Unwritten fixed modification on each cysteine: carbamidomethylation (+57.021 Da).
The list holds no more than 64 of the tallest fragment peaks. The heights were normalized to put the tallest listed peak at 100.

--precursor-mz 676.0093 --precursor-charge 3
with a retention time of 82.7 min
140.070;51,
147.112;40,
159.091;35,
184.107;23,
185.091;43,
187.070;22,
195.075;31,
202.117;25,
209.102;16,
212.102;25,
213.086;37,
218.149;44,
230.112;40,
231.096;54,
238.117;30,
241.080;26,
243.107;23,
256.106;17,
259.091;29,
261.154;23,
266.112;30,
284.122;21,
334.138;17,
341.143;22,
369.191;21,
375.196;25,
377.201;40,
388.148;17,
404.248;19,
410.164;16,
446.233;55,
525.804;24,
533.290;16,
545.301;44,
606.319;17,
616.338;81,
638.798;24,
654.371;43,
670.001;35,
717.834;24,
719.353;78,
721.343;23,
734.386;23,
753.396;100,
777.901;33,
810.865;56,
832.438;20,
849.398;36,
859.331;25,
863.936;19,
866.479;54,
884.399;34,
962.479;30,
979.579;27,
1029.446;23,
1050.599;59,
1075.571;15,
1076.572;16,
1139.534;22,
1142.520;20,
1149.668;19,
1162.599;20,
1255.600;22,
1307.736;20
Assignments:
753.396: y7+
616.338: y6+
1050.599: y10+
446.233: y4+
866.479: y8+
545.301: y5+
654.371: y13++
230.112: b2+
377.201: y7++
147.112: y1+
213.086: b2-NH3+
670.001: precursor-H2O+++
777.901: y15++
202.117: a2+
375.196: y3+
212.102: b2-H2O+
859.331: b9-H2O+
525.804: y10++
243.107: int(AGN)
734.386: y14++
261.154: y2+
341.143: b4-NH3+
1255.600: b13-H2O+
284.122: b3-NH3+
1142.520: b12-H2O+
1307.736: y13+
1149.668: y11+
209.102: int(HA)
Peptide candidates:
* QTAGNSCGTVALLHAVANNK: 99%
Modifications: only the fixed ones
Intensity explained: 49%
Observed mass: 2025.006 Da
Order not shown by the fragments: Q1-T2, A3-N5, G8-T9, A11-L12
Further peaks fit a co-eluting peptide: EEFGEGTHCFIGEESVAK/3 at m/z 675.97, with y2+ 218.149, b2+ 259.091, y4+ 404.248, y5+ 533.290, y7+ 719.353, y8+ 832.438, y10+ 1139.534

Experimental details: Species of origin: Sparus aurata. Sample details: material: skin mucus; treatment: hypoxia. For digestion, trypsin was used. Mass spectrometer used: Q Exactive.